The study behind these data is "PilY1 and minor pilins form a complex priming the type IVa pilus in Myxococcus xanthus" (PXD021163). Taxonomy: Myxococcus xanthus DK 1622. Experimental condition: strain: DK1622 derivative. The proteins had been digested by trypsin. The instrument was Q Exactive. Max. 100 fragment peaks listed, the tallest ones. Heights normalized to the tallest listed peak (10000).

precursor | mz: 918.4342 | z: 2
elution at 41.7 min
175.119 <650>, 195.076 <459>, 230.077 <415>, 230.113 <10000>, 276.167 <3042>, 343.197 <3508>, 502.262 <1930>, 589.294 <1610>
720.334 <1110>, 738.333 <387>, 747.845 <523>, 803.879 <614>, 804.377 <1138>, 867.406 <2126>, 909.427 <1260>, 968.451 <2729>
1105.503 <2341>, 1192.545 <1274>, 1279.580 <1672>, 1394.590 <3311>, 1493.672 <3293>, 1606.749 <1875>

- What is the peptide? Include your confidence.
  TQIVDSSHTFMSPETR
Probability: 0.99

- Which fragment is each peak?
  175.12,y_1
276.17,y_2
502.26,y_4
589.29,y_5
720.33,y_6
867.41,y_7
968.45,y_8
1105.50,y_9
1192.55,y_10
1279.58,y_11
1394.59,y_12
1493.67,y_13
1606.75,y_14
803.88,y_14^2
230.11,b_2
343.20,b_3
738.33,y_13-18^2
909.43,prec-18^2
804.38,y_14^2 M+1

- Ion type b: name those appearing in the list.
  b2 and b3.

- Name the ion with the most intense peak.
  The identity of the m/z 230.113 peak is b_2: the first 2 residues (TQ), charge 1+.

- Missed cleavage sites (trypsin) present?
  No.